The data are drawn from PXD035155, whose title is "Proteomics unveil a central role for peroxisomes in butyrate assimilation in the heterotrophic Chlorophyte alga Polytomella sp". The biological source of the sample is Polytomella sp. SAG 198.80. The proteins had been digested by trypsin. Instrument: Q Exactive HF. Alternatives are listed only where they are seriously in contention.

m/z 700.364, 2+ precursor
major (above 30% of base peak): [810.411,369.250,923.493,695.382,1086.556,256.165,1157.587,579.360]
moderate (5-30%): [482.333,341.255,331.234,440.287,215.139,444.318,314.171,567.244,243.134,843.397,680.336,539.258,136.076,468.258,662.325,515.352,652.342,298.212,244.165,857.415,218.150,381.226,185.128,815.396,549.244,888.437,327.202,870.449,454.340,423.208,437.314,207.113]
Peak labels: 136.076 is Y immonium, 185.128 is internal LA, 215.139 is a2, 243.134 is b2, 244.165 is y2, 314.171 is b3, 381.226 is y3, 468.258 is y4, 695.382 is y7, 810.411 is y8, 815.396 is b8-H2O, 923.493 is y9, 1086.556 is y10, 1157.587 is y11
Leading candidate: ELAYLDGAVSHPK, probability 0.99
Chemical formula: C63H98N16O20 | Monoisotopic mass: 1398.7143 Da | Explained intensity: 48% | From protein: Phosphoglycerate kinase (A6XGS2) | Measured neutral mass: 1398.713 Da